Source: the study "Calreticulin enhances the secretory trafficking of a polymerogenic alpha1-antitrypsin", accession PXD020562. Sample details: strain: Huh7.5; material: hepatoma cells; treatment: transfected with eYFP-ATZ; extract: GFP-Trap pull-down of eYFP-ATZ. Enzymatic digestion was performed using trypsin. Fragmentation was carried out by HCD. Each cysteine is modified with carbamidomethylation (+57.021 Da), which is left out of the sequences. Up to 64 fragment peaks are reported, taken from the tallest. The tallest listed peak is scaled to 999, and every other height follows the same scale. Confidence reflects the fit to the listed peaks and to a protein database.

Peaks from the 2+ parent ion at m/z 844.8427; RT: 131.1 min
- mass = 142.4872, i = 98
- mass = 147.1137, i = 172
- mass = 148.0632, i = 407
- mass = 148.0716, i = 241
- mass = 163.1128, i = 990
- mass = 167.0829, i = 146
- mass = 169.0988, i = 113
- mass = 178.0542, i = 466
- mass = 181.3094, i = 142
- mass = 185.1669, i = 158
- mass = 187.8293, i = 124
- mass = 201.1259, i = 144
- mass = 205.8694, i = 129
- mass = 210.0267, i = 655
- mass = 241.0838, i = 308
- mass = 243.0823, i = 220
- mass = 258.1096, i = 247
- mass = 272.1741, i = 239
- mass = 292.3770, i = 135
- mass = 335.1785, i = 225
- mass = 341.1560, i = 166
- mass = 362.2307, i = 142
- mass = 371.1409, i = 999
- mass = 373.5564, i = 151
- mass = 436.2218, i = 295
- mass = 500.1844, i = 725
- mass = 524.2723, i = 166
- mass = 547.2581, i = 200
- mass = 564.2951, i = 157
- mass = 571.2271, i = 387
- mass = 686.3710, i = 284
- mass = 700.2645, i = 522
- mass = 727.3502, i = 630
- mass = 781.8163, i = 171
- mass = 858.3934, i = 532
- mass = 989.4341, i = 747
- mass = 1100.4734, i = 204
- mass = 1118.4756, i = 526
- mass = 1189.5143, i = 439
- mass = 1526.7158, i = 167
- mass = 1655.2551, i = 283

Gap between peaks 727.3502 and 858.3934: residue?
The gap amounts to 131.0432; the matching residue is methionine (M) at residue mass 131.0405.

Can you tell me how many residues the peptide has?
It contains 14 residues.

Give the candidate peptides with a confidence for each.
1. (-17.03)-QMQEAEMMYQTGMK	almost certain, 99%

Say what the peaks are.
147.11 y(1) | 243.08 b(2) | 258.11 int(QE) | 335.18 y(3) | 371.14 b(3) | 436.22 y(4) | 500.18 b(4) | 547.26 y(5)-NH3 | 571.23 b(5) | 700.26 b(6) | 727.35 y(6) | 858.39 y(7) | 989.43 y(8) | 1100.47 y(9)-H2O | 1118.48 y(9) | 1189.51 y(10)

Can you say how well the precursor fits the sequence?
Calculation gives m/z 844.8430, hence an error of -0.3 ppm.

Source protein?
Protein sel-1 homolog 1 (SEL1L, Q9UBV2), residues 179 to 192.

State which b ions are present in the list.
b2, b3, b4, b5 and b6.